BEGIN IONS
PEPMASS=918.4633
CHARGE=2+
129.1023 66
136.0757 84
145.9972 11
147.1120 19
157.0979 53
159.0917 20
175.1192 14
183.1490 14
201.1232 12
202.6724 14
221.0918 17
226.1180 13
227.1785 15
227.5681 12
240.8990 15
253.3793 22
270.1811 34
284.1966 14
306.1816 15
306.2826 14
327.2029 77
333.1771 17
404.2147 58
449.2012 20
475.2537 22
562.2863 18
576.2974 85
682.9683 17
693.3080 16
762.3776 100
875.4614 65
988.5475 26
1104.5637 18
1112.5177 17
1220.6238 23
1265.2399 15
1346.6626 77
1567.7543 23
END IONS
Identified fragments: 129.10 a1 | 136.08 Y immonium | 147.11 y1 | 157.10 b1 | 159.09 W immonium | 221.09 GY internal | 270.18 b2 | 327.20 b3 | 333.18 y3 | 404.21 y4 | 449.20 LGYD internal | 475.25 y5 | 576.30 y6 | 762.38 y7 | 875.46 y8 | 988.55 y9 | 1346.66 y12
Rank 1: (+43.01)-LLGYDQDLLWTAAGEK - probable, 90%
PTMs: carbamylation on the N-terminus
Formula: C83H126N20O27
Precursor mass error: +1.0 ppm
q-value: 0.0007
Residues the ladder does not order: D5-D7, G14-E15

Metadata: The analysed material came from Nematostella vectensis. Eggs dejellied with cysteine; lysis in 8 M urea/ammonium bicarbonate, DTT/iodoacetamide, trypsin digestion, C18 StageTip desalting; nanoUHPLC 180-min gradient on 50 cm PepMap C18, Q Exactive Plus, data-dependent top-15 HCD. Digestion: trypsin. Fragments with a clear isotope pattern were recalculated as singly charged ions.